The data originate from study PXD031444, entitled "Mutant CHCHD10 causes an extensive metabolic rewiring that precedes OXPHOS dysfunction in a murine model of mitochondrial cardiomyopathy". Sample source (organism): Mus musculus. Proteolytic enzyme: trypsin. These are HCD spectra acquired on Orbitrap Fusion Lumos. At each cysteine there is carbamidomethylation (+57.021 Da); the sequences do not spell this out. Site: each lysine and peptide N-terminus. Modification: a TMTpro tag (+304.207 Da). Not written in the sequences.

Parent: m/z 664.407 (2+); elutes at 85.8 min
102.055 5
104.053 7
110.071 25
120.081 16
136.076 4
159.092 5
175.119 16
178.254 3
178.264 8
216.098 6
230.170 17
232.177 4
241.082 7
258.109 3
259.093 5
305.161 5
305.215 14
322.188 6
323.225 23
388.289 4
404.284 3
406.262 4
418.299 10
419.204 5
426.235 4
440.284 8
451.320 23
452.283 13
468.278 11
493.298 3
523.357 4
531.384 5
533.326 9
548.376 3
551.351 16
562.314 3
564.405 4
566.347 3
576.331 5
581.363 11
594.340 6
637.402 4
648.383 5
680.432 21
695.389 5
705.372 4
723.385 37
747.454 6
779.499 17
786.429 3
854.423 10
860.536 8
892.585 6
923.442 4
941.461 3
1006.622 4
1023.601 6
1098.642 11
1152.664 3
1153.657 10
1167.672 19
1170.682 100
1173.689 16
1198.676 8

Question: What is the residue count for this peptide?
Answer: 8 amino acid residues.

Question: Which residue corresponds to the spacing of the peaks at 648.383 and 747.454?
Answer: Observed 99.071, residue mass 99.068, matched to valine (V).

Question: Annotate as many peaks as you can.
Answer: [(175.119, "y1 +R"), (322.188, "y2 +F"), (648.383, "y5 +VLN"), (747.454, "y6 +V"), (860.536, "y7 +L"), (468.278, "b1 +Y"), (581.363, "b2 +L"), (680.432, "b3 +V"), (779.499, "b4 +V"), (892.585, "b5 +L"), (1006.622, "b6 +N"), (305.161, "y2-NH3"), (419.204, "y3-NH3"), (440.284, "a1"), (120.081, "F immonium"), (136.076, "Y immonium"), (305.215, "whole tag")]

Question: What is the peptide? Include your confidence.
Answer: YLVVLNFR
How sure: 99%

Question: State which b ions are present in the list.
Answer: b1, b2, b3, b4, b5 and b6.

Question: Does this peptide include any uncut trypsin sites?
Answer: Missed cleavages: none.

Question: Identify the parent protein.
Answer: Amino acid transporter heavy chain SLC3A2 (Slc3a2, P10852), residues 456 to 463.